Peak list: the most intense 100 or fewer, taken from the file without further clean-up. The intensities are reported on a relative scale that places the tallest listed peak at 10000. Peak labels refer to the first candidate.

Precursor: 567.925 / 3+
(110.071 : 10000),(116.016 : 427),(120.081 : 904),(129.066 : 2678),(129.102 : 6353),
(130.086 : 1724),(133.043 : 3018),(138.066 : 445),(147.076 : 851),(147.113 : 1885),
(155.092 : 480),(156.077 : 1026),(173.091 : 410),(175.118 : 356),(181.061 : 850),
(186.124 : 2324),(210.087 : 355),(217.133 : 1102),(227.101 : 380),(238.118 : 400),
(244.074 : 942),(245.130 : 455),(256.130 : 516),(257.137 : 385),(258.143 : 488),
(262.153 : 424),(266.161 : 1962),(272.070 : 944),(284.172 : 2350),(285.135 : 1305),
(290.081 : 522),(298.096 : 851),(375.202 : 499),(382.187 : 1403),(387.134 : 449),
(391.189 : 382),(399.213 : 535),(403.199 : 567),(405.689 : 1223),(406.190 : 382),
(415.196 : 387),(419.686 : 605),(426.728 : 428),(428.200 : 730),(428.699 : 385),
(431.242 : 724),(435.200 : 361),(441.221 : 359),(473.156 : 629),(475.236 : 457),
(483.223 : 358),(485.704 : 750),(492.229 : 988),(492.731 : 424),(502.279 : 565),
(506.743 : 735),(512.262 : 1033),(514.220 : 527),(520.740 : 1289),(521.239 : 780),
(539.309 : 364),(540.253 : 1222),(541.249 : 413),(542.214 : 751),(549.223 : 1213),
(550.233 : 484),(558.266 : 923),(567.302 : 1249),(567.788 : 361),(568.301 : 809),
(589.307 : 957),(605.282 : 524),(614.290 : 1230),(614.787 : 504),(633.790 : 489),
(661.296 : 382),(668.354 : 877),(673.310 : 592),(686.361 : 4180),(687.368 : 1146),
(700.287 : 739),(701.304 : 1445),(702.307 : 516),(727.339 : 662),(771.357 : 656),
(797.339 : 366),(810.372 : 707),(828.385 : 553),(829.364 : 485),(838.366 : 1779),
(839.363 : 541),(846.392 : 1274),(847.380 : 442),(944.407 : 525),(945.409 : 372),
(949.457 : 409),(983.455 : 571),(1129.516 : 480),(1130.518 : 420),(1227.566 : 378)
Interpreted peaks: 147.113 (y1 +K); 284.172 (y2 +H); 431.242 (y3 +F); 502.279 (y4 +A); 589.307 (y5 +S); 686.361 (y6 +P); 846.392 (y7 +C(cam)); 983.455 (y8 +H); 492.229 (y8++); 1227.566 (y10 +PF); 614.290 (y10++); 290.081 (b2 +EC(cam)); 129.102 (y1-H2O); 130.086 (y1-NH3); 266.161 (y2-H2O); 668.354 (y6-H2O); 828.385 (y7-H2O); 829.364 (y7-NH3); 483.223 (y8-H2O++); 605.282 (y10-H2O++); 272.070 (b2-H2O); 701.304 (b6-H2O); 838.366 (b7-H2O); 419.686 (b7-H2O++); 186.124 (GK internal); 217.133 (PF-CO internal); 238.118 (PSA-H2O internal); 245.130 (PF internal); 256.130 (PSA internal); 285.135 (FH internal); 298.096 (HC(cam) internal); 382.187 (PFH internal); 403.199 (PSAF internal); 540.253 (PSAFH internal); 542.214 (PFHC(cam) internal); 110.071 (H immonium); 120.081 (F immonium); 133.043 (C(cam) immonium); 492.731 (y8++ isotope); 614.787 (y10++ isotope); 687.368 (y6 isotope); 702.307 (b6-H2O isotope); 839.363 (b7-H2O isotope)
Leading candidate: EC(cam)GKPFHC(cam)PSAFHK
Est. probability: 99%
Modified residues: carbamidomethylation on C2 and carbamidomethylation on C8
Molecular formula: C75H108N22O20S2
Theoretical neutral mass: 1700.7552 Da
Order not shown by the fragments: E1-C2, G3-K4, P5-F6

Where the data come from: The sample: run type: standard. How were the ions fragmented? By HCD. Source: synthetic peptides.